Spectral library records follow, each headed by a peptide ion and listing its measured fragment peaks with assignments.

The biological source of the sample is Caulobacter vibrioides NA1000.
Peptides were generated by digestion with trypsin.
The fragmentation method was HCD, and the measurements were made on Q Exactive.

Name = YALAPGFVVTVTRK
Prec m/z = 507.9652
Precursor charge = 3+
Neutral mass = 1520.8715
No. m/e int ion
1 110.071 164
2 111.117 86
3 112.051 25
4 112.087 26 imm. R-NH3
5 115.086 33
6 119.049 30
7 120.081 565 imm. F
8 129.102 277 y1-H2O
9 130.086 100 y1-NH3
10 136.061 62
11 136.076 1000 imm. Y
12 141.102 43 int. AP-CO
13 147.112 97 y1
14 152.056 44
15 155.081 142 int. PG
16 157.133 111 int. AL-CO
17 159.091 45
18 169.097 29 int. AP
19 175.119 221
20 183.148 32
21 185.128 80 int. AL
22 187.109 25
23 201.123 34 int. VT
24 207.112 387 a2
25 216.135 78
26 235.107 272 b2
27 250.147 24
28 269.123 33
29 302.150 165 int. PGF
30 309.024 33
31 315.688 37
32 320.202 24
33 339.242 28
34 345.191 24
35 348.191 49 b3
36 373.223 111
37 388.730 298
38 401.218 110 b4-H2O
39 404.260 37 y3
40 413.854 25
41 432.205 85
42 440.288 43
43 475.297 37 y8^2+
44 476.281 40
45 501.313 82
46 503.325 40 y4
47 503.798 24 y9^2+
48 510.766 190
49 552.333 476 y10^2+
50 575.352 31
51 584.301 148
52 587.852 95 y11^2+
53 604.376 269 y5
54 644.899 27
55 653.317 31
56 665.825 97
57 703.442 261 y6
58 720.371 31 b7
59 802.514 98 y7
60 1006.596 34 y9
61 1008.757 33
62 1008.975 38
63 1103.651 41 y10
64 1244.231 28
Probability correct: 99%